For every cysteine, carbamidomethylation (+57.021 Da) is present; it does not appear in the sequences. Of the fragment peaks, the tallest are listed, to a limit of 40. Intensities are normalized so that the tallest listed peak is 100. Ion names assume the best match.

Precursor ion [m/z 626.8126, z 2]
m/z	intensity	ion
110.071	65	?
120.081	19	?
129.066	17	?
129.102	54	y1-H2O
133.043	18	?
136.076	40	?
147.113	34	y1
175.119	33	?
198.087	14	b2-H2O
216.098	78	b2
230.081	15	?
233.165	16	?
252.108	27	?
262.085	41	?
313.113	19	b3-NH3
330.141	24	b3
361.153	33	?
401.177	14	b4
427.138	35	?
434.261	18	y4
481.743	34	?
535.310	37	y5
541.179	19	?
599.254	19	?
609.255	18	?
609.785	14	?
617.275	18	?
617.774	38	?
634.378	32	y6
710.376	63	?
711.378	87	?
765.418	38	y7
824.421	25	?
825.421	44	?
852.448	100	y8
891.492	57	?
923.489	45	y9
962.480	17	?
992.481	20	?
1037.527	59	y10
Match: TNNASMVTSSLK
ID confidence: very high
Modifications: none
Mass error: -1.8 ppm
Share of listed intensity explained: 41%
Backbone bonds with an ion: 8 of 11
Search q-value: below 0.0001
Neutral mass: 1251.611 Da
Order taken from the database: T1-N2, S9-L11

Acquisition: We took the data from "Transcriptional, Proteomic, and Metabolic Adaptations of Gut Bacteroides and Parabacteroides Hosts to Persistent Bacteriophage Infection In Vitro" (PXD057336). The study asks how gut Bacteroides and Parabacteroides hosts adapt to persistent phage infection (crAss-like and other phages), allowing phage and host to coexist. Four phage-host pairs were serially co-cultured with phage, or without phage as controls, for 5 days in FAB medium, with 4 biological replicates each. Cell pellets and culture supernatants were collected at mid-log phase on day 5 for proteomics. The sample was digested using trypsin. MS/MS on Orbitrap Exploris 480, fragmentation by HCD.